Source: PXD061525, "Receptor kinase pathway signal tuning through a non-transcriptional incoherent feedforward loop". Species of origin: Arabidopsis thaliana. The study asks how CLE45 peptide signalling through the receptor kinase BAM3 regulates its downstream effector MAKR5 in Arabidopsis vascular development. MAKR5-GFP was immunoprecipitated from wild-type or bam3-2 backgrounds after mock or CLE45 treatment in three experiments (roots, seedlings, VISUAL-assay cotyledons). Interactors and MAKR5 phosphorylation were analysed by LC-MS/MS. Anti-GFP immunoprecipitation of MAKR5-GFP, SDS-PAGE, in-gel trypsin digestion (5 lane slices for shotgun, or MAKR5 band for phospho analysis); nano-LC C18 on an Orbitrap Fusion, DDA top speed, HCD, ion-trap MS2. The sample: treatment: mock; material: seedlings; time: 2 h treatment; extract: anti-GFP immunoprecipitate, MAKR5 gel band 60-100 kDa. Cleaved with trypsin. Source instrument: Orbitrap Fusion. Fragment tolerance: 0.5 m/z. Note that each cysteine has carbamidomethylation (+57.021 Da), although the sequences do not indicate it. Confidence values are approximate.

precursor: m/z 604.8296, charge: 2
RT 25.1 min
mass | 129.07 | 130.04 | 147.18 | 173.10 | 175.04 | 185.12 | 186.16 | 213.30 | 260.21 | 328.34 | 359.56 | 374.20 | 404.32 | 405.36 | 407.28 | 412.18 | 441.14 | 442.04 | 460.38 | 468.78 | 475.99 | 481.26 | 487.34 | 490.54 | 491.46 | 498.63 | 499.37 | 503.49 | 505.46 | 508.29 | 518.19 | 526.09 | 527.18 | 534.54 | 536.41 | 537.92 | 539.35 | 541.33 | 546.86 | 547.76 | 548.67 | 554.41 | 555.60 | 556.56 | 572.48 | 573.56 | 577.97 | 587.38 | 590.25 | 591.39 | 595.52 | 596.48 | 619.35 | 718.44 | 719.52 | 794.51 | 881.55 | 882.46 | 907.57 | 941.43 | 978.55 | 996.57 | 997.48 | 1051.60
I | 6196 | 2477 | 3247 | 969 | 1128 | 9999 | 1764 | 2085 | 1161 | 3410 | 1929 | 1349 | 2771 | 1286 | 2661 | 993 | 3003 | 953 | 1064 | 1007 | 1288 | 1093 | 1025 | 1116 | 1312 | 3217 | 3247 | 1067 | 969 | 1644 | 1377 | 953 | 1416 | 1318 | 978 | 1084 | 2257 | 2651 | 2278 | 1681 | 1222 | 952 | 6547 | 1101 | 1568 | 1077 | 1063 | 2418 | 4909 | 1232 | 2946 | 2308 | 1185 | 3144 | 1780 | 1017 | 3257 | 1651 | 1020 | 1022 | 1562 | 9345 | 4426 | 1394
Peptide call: VIDYKSENIK [99%]
Chemical formula: C54H89N13O18; Error: -0.2 ppm; Explained intensity: 53%; Residues the ladder does not order: none
Fragment annotation:
  129.07 y1-H2O
  147.18 y1
  185.12 a2
  213.30 b2
  260.21 y2
  328.34 b3
  374.20 y3
  441.14 y7++
  498.63 y8++
  503.49 y4
  555.60 y9++
  590.25 y5
  591.39 y5 13C
  619.35 b5
  718.44 y6
  719.52 y6 13C
  881.55 y7
  882.46 y7 13C
  978.55 y8-H2O
  996.57 y8
  997.48 y8 13C